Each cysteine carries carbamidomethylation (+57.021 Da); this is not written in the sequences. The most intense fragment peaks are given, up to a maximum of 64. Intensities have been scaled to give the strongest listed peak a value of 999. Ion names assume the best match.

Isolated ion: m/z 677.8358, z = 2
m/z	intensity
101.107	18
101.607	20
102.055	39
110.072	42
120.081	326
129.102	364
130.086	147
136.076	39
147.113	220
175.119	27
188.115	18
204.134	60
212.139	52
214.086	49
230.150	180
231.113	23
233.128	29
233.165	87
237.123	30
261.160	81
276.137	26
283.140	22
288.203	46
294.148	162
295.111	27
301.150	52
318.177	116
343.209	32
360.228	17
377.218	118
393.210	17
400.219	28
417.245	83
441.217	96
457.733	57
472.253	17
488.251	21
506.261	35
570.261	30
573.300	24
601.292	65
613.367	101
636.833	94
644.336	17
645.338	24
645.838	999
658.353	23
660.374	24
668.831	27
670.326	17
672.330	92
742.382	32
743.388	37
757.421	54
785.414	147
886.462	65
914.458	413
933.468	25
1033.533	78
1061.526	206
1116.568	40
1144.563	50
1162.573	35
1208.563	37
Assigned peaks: prec-CH4SO++ 645.838, b8 914.458, y1-H2O 129.102, immonium F 120.081, y1 147.113, b9 1061.526, y2-CH4SO 230.150, y2 294.148, b7 785.414, y1-NH3 130.086, y3-CH4SO 377.218, y3 441.217, b6 672.330, a9 1033.533, a8 886.462, b5 601.292, b8++ 457.733, a7 757.421, b5++ 301.150, b10-CH4SO 1144.563, immonium E 102.055, b10 1208.563, y4-CH4SO 506.261, b3 343.209, y4 570.261, prec-H2O++ 668.831, y2-H2O 276.137, a5 573.300, immonium K 101.107, b7++ 393.210, b4 472.253, a6 644.336
First choice: VSREEAIEFM[+15.9949]K
Est. probability: 0.99
Not ruled out: n/a
Elemental formula: C58H95N15O20S; Calculated monoisotopic mass: 1353.6599 Da; Explained intensity: 75%; Protein match: Large ribosomal subunit protein uL5 (rpl5, O26124); Residues whose order the peaks leave open: V1-R3

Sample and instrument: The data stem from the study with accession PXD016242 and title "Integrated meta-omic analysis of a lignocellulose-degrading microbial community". Experimental condition: organism: SEM1b microbial consortium (Ruminiclostridium thermocellum, Coprothermobacter proteolyticus, Methanothermobacter thermautotrophicus and others); material: cells from culture; medium: spruce cellulose medium; time: 13 h. The digestion used trypsin. Instrument and fragmentation method: Q Exactive, HCD.